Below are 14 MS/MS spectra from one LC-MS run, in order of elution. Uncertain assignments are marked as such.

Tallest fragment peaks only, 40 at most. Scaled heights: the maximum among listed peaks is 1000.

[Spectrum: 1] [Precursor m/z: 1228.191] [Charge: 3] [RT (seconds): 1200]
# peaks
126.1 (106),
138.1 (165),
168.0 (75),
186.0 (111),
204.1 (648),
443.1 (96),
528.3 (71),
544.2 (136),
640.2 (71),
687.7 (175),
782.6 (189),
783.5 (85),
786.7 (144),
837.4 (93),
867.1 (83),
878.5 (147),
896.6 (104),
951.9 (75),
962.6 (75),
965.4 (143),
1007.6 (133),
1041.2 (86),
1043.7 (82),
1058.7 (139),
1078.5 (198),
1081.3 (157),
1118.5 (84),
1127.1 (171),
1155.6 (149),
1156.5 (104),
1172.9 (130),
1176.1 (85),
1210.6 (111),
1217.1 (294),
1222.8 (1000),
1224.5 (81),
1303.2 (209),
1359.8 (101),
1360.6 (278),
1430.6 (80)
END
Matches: {"[-17.0265]-QSEDTNPESKESDTKNEVNGTSEDIKSEGDTQSN": "60%"}
Neutral mass: 3681.551 Da
Labelled peaks:
1303.2 → b24++
1078.5 → y10
1127.1 → y21++
1081.3 → b10-H2O or y30+++
965.4 → y9
1058.7 → b19++
544.2 → b5
1210.6 → b11-H2O
1359.8 → b25++
443.1 → b4
837.4 → y8
1430.6 → b13
951.9 → b17++
640.2 → b6-H2O

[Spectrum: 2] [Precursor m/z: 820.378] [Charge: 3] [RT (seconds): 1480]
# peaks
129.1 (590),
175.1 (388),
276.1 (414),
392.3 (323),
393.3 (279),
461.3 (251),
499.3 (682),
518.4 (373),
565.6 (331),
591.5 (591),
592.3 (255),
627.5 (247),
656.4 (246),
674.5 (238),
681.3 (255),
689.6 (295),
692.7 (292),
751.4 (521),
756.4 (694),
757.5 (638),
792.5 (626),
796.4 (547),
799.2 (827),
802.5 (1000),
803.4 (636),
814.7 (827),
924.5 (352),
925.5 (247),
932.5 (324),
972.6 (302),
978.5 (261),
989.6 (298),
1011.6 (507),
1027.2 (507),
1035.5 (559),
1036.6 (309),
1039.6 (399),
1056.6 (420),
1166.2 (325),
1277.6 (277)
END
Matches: {"KGWSESEQSEEFGGGIATM[+15.9949]ERK": "90%"}
Protein's organism: Mus musculus
Neutral mass: 2458.112 Da
Labelled peaks:
814.7 → parent-H2O+++
129.1 → y1-H2O
1035.5 → y10
751.4 → y6
518.4 → y10++
1166.2 → y21++
932.5 → b8
1036.6 → y10 13C
1277.6 → b11
978.5 → y9
461.3 → y8++
656.4 → y12++

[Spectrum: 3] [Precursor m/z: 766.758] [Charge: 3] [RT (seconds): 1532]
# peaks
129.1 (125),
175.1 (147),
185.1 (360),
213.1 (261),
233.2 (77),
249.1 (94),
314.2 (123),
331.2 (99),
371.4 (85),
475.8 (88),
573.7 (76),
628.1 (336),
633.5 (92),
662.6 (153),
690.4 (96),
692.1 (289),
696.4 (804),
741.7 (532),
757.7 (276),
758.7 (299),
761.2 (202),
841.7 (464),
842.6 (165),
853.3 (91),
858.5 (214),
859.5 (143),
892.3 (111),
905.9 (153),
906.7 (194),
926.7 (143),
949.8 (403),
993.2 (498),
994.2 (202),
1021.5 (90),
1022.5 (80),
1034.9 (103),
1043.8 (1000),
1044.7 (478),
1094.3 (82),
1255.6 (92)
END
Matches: {"IVTSSETVVKPMTRPQAINAR": "90%"}
Protein's organism: Mus musculus
Neutral mass: 2297.252 Da
Labelled peaks:
1043.8 → y19++
696.4 → y19+++
741.7 → y13++
993.2 → y18++
841.7 → y15++
949.8 → y17++
185.1 → a2
628.1 → y11++
692.1 → y12++
213.1 → b2
761.2 → parent-H2O+++
662.6 → y18+++
905.9 → y16++
175.1 → y1
314.2 → b3
633.5 → y17+++

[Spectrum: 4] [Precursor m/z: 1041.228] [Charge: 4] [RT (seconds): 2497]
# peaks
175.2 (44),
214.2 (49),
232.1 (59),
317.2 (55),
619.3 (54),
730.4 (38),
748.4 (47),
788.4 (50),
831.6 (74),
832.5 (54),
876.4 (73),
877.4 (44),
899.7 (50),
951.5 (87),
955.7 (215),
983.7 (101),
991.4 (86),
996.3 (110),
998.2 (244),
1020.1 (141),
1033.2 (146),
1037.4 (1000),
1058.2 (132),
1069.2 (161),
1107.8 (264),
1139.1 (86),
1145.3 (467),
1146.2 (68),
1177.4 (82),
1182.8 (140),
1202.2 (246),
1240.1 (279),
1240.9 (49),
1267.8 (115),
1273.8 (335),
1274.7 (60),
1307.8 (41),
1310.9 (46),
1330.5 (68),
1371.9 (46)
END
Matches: {"SSGLTNGILDEKDIVEESPRQTEDKQDADDQENGSGER": "90%"}
Protein's organism: Mus musculus
Neutral mass: 4160.883 Da
Labelled peaks:
1145.3 → y30+++
1182.8 → y31+++
1058.2 → b29+++
996.3 → b27+++
991.4 → y9
1139.1 → b31+++ or y30-H2O+++
1177.4 → y11
876.4 → y8
1330.5 → b13
232.1 → b3
317.2 → a4
619.3 → y6
214.2 → b3-H2O
748.4 → y7
1371.9 → b25++
877.4 → y8 13C
1307.8 → b24++
730.4 → b8

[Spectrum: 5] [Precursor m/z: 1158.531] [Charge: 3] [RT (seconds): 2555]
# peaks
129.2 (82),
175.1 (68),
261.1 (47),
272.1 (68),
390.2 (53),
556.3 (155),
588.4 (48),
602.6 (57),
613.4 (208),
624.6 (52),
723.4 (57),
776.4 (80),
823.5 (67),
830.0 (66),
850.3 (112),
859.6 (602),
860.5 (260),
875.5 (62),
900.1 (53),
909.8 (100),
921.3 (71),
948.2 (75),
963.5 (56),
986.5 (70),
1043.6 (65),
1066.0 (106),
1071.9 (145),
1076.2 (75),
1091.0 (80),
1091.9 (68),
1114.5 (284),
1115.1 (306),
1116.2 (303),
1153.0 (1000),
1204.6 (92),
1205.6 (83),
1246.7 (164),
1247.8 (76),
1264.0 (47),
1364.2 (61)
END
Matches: {"SNWEDDEQDRQRVPGNWDAPMTSAGLKEGGK": "90%"}
Protein's organism: Mus musculus
Neutral mass: 3472.571 Da
Labelled peaks:
859.6 → y17++
1114.5 → b18++
613.4 → y6-H2O
1246.7 → y13
1071.9 → b28+++
1066.0 → b28-H2O+++
909.8 → y25+++
129.2 → y1-H2O
1091.0 → b29+++ or y21-H2O++
1247.8 → y13 13C
948.2 → y26+++
830.0 → b13++
1364.2 → y25++
390.2 → y4
588.4 → y12++
1264.0 → b21++
261.1 → y3

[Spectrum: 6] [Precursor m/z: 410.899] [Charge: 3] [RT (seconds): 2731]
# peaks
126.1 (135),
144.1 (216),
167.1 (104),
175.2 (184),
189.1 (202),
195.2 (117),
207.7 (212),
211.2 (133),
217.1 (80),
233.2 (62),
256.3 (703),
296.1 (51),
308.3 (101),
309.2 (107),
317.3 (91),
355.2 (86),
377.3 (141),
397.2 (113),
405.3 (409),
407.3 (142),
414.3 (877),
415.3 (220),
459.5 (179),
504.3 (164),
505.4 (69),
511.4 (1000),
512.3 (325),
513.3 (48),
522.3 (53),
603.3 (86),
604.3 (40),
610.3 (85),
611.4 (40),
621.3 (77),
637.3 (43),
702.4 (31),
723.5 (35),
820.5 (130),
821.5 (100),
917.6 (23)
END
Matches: {"DTPPPLVPPAAR": "99%"}
Protein's organism: Mus musculus
Neutral mass: 1229.675 Da
Labelled peaks:
511.4 → y5
414.3 → y4
256.3 → y5++
405.3 → parent-H2O+++
512.3 → y5 13C
415.3 → y4 13C
207.7 → y4++
189.1 → a2
175.2 → y1
459.5 → y9++
820.5 → y8
397.2 → y4-NH3
317.3 → y3
610.3 → y6
217.1 → b2
621.3 → b6
296.1 → b3-H2O
611.4 → y6 13C
723.5 → y7
702.4 → b7-H2O
917.6 → y9

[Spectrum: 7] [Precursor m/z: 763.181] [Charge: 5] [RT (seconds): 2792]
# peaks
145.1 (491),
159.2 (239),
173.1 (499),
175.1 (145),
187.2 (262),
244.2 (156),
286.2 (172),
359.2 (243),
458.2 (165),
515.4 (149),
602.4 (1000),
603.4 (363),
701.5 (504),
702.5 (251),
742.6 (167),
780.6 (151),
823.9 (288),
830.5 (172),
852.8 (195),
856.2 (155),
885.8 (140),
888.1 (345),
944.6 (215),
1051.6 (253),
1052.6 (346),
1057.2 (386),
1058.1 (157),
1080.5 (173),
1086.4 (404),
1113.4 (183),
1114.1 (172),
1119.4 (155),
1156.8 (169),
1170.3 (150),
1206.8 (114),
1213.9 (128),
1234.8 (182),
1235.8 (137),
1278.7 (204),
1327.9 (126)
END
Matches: {"TAADVVSPGANSVDRLQRPKEESSEDENEVSNILR": "90%"}
Protein's organism: Mus musculus
Neutral mass: 3810.869 Da
Labelled peaks:
602.4 → y5
701.5 → y6
173.1 → b2
145.1 → a2
1057.2 → y28+++ or y18-H2O++
603.4 → y5 13C
1052.6 → b12-H2O
702.5 → y6 13C
359.2 → b4
944.6 → y8
830.5 → y7
458.2 → b5
244.2 → b3
515.4 → y4
175.1 → y1

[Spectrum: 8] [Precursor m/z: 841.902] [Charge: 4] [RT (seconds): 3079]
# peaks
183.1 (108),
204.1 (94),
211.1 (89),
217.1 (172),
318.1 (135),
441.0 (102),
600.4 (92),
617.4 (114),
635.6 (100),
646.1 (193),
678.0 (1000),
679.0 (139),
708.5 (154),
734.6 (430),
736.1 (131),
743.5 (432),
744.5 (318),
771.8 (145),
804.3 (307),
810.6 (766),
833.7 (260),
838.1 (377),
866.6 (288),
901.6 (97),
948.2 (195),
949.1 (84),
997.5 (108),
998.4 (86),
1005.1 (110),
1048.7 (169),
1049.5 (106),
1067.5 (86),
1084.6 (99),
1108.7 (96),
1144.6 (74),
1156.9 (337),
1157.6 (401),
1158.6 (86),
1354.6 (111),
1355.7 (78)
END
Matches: {"KERPISMINEASNYNMASDYAVHPMSPVGR": "90%"}
Protein's organism: Mus musculus
Neutral mass: 3363.579 Da
Labelled peaks:
743.5 → y7
804.3 → y22+++
866.6 → y16++
948.2 → y17++
1048.7 → y19++
708.5 → y13++
736.1 → b13++
1005.1 → y18++
441.0 → y8++
635.6 → b11++
1067.5 → b19-H2O++

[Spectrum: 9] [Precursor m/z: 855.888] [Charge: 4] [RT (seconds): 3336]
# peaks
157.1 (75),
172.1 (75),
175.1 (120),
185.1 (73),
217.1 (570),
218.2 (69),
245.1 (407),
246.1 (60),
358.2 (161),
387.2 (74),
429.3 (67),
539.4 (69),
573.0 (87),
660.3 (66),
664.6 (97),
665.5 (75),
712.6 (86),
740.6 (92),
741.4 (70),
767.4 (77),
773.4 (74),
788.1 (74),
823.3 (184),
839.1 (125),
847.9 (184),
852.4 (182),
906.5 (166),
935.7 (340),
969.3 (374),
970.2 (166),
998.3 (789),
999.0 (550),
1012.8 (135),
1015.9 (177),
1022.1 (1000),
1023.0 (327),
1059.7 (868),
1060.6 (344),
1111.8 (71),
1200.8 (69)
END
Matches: {"MLLASTSSDDFDRASYSGTSPSHSFISGEPDR": "90%"}
Protein's organism: Mus musculus
Neutral mass: 3419.523 Da
Labelled peaks:
1022.1 → y29+++
1059.7 → y30+++
998.3 → y28+++
217.1 → a2
245.1 → b2
969.3 → y27+++ or b28+++
935.7 → y26+++
1015.9 → y29-H2O+++
906.5 → b9 or y25+++
358.2 → b3
839.1 → y23+++
175.1 → y1
573.0 → y10++
157.1 → y1-H2O
387.2 → y3
1200.8 → y22++
429.3 → b4
660.3 → y6

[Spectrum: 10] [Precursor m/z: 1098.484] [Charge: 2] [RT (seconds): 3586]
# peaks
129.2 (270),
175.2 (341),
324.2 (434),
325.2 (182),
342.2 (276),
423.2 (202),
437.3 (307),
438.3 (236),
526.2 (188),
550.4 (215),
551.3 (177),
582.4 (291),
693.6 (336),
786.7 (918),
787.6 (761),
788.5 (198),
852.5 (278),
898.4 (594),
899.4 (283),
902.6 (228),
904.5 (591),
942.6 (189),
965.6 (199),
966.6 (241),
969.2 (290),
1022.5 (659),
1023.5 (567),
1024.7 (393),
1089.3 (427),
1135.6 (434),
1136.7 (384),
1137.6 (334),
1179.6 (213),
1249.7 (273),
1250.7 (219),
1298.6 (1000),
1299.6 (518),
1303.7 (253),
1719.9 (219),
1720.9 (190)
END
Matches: {"MKEHQEDPEMLMDLMYR": "90%"}
Neutral mass: 2194.953 Da
Labelled peaks:
1298.6 → y10
898.4 → b7
904.5 → y14++
1299.6 → y10 13C
1089.3 → parent-H2O++
175.2 → y1
582.4 → y4
969.2 → y15++
899.4 → b7 13C
526.2 → b4

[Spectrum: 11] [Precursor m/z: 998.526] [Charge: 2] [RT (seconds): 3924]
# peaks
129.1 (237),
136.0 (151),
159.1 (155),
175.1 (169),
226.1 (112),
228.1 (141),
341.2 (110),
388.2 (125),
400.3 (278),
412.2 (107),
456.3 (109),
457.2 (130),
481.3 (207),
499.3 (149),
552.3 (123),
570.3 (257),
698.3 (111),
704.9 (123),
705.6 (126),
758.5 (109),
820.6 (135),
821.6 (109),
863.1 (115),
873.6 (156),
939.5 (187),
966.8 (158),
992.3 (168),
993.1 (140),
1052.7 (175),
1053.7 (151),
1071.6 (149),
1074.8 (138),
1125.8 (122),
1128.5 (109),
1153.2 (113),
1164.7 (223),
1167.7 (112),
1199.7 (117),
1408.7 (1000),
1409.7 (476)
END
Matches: {"ASSAASLPSGDLGALQGLPQR": "99%"}
Protein's organism: Mus musculus
Neutral mass: 1995.037 Da
Labelled peaks:
1408.7 → y14
1409.7 → y14 13C
400.3 → y3
570.3 → y5 or b7-H2O
939.5 → y9
1052.7 → y10
175.1 → y1
159.1 → b2
228.1 → b3-H2O
457.2 → b6-H2O
388.2 → b5
552.3 → y5-H2O
704.9 → y14++
1167.7 → y11
698.3 → y6

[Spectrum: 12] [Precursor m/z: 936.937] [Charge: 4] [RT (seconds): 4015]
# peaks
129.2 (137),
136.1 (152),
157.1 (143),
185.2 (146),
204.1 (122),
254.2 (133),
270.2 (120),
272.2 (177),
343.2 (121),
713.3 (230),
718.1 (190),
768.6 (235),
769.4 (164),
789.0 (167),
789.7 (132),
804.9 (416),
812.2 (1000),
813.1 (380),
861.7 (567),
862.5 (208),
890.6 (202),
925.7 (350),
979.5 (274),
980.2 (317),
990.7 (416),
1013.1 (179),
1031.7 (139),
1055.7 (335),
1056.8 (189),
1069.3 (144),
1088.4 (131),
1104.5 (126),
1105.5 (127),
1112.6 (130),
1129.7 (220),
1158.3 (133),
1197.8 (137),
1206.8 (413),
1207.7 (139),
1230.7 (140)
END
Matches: {"GVIMSAHSLTDSSSDFMEQVSTSNEDVSLKDGSVGK": "90%"}
Protein's organism: Mus musculus
Neutral mass: 3743.719 Da
Labelled peaks:
812.2 → y16++
861.7 → y17++
925.7 → y18++
1055.7 → y20++
979.5 → b10-H2O
768.6 → y15++
890.6 → y9
718.1 → y14++
157.1 → b2
129.2 → a2 or y1-H2O
1112.6 → b11
1105.5 → b21++
1104.5 → y11
204.1 → y2
270.2 → b3

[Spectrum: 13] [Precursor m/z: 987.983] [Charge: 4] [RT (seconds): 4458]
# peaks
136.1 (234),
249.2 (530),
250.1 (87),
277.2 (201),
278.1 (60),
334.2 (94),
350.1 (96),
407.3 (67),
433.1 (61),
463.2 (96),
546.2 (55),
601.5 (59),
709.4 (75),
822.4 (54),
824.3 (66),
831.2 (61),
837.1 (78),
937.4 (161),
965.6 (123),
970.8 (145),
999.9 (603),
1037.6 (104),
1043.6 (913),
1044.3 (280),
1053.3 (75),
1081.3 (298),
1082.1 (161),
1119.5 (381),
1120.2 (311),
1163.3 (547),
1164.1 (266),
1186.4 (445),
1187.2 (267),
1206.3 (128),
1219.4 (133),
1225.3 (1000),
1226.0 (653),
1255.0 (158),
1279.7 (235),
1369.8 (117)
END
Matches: {"IYGEMDIMSTATQHPAVVGDSVSETQHVLSKDDFLK": "90%"}
Protein's organism: Mus musculus
Neutral mass: 3947.903 Da
Labelled peaks:
1225.3 → y34+++
1043.6 → y29+++ or y19-H2O++
999.9 → y28+++
1163.3 → y32+++
249.2 → a2
1186.4 → y22++
1119.5 → y31+++
1081.3 → y30+++
1279.7 → y35+++
136.1 → Imm-Y
277.2 → b2
1255.0 → y23++
970.8 → y27+++
1206.3 → y33+++
965.6 → y8
463.2 → b4
334.2 → b3
837.1 → y23+++
709.4 → b6
407.3 → y3
824.3 → y14++
601.5 → y10++
822.4 → b7

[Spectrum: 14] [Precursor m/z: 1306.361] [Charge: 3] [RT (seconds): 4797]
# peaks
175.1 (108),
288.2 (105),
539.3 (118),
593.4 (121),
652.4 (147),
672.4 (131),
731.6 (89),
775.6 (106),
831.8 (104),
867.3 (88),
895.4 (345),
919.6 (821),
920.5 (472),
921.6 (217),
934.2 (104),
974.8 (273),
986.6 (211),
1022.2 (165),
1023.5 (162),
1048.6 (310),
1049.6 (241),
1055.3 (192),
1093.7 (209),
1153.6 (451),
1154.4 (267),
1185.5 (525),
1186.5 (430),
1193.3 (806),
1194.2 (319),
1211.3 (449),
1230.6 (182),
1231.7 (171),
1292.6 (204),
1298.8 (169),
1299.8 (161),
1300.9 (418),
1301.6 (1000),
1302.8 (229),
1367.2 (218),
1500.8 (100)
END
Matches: {"TGELPHLRNPDILVGENDLTALSYLHEPAVLHNLR": "90%"}
Protein's organism: Mus musculus
Neutral mass: 3916.061 Da
Labelled peaks:
1301.6 → b24-NH3++ or b24-H2O++
919.6 → y8
1185.5 → b22++ or y10
920.5 → y8 13C
1048.6 → y9
1049.6 → y9 13C
1367.2 → b25++
1230.6 → b11
1231.7 → b11 13C
1298.8 → y11
1299.8 → y11 13C
652.4 → y5
672.4 → b12++
593.4 → y10++
539.3 → y4
175.1 → y1
288.2 → y2
831.8 → y14++
731.6 → y12++
867.3 → y15++

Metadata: Source species: Mus musculus. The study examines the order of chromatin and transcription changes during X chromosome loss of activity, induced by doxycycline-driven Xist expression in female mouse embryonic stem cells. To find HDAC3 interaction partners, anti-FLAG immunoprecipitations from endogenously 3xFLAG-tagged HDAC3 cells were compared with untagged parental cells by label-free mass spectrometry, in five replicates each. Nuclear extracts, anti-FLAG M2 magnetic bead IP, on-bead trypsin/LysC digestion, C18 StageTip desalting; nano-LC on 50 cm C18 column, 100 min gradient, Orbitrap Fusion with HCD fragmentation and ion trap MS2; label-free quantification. Experimental condition: strain: TX1072 female embryonic stem cell line or derived clone; material: embryonic stem cell nuclear extract; extract: anti-FLAG immunoprecipitation, on-bead digest. The proteins had been digested by trypsin. Tandem mass spectra were obtained on Orbitrap Fusion by means of HCD fragmentation. Fragment tolerance: 0.5 m/z.